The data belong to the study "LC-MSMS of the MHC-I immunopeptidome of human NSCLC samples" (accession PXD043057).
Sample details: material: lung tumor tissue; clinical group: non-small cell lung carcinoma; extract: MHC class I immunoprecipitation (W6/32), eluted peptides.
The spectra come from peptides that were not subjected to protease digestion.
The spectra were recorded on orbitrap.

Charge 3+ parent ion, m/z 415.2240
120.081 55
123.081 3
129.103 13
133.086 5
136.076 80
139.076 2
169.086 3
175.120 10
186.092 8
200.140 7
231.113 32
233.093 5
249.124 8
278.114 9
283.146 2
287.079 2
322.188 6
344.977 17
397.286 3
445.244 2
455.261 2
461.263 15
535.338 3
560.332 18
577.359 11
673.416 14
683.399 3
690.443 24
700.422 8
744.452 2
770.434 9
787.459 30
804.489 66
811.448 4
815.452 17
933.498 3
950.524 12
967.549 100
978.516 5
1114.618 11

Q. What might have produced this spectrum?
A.
  EFYNLVRFR (confidence 0.99)

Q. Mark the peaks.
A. 120.081 -> immonium F; 136.076 -> immonium Y; 175.120 -> y1; 249.124 -> a2; 278.114 -> internal YN; 322.188 -> y2; 461.263 -> y3-NH3; 560.332 -> y4-NH3; 577.359 -> y4; 673.416 -> y5-NH3; 690.443 -> y5; 787.459 -> y6-NH3; 804.489 -> y6; 950.524 -> y7-NH3; 967.549 -> y7; 1114.618 -> y8